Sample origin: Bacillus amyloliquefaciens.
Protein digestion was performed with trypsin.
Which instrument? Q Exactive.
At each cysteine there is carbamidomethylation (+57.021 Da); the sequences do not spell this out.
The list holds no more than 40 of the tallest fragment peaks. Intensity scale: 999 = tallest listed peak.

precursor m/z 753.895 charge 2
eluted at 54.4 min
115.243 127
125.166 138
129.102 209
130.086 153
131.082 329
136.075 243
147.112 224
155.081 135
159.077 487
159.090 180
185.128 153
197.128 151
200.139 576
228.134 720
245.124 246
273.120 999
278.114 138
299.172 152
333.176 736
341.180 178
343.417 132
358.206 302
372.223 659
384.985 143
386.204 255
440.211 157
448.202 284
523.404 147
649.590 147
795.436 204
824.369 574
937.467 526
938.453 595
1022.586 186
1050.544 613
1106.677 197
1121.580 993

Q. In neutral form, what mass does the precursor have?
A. Subtract 1.00728 from the m/z and multiply the result by 2: 1505.775 Da.

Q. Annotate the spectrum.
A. {"y1": 147.112, "y3": 333.176, "y4": 448.202, "y7": 824.369, "y8": 937.467, "y9": 1050.544, "y10": 1121.580, "b2": 159.077, "b3": 273.120, "b4": 386.204, "y1-H2O": 129.102, "y1-NH3": 130.086, "b5-NH3": 440.211, "a2": 131.082, "a3": 245.124, "a4": 358.206, "internal-IA": 185.128, "internal-NI-CO": 200.139, "internal-NI": 228.134, "internal-NY": 278.114, "internal-ANI": 299.172, "Y immonium": 136.075}

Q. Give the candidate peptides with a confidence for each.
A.
* SANIALINYVDGEK: 99%